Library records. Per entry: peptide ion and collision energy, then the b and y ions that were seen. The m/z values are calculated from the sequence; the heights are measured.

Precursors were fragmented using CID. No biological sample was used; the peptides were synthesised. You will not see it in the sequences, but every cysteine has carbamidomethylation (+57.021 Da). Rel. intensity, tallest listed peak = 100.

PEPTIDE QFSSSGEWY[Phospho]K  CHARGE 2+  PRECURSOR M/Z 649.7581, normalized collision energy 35
[276.134,15] b(2)
[363.166,6] b(3)
[381.647,2] y(5) 2+
[390.142,61] y(2)
[425.163,7] y(6) 2+
[450.198,10] b(4)
[468.679,10] y(7) 2+
[512.195,81] y(8) 2+
[537.230,12] b(5)
[576.222,100] y(3)
[585.729,25] y(9) 2+
[594.252,5] b(6)
[705.264,19] y(4)
[723.294,7] b(7)
[762.286,93] y(5)
[849.318,68] y(6)
[909.374,11] b(8)
[936.350,49] y(7)
[1023.382,67] y(8)
[1152.403,11] b(9)
[1170.450,12] y(9)

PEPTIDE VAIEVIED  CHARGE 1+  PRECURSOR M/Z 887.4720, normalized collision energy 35
[284.197,2] b(3)
[376.171,1] y(3)
[413.239,31] b(4)
[475.240,3] y(4)
[512.308,86] b(5)
[604.282,7] y(5)
[625.392,100] b(6)
[717.367,4] y(6)
[754.435,92] b(7)

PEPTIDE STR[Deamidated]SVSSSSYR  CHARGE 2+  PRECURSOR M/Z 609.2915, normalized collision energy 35
[175.119,2] y(1)
[189.087,4] b(2)
[266.640,1] b(5) 2+
[310.156,2] b(6) 2+
[338.182,6] y(2)
[343.659,2] y(6) 2+
[346.172,12] b(3)
[393.193,2] y(7) 2+
[397.188,3] b(8) 2+
[425.214,17] y(3)
[433.204,12] b(4)
[440.704,2] b(9) 2+
[512.246,20] y(4)
[515.252,57] y(9) 2+
[522.236,5] b(10) 2+
[532.273,25] b(5)
[565.775,10] y(10) 2+
[599.278,25] y(5)
[619.305,4] b(6)
[686.310,100] y(6)
[706.337,6] b(7)
[785.379,20] y(7)
[793.369,6] b(8)
[872.411,55] y(8)
[880.401,2] b(9)
[1029.496,7] y(9)
[1043.464,3] b(10)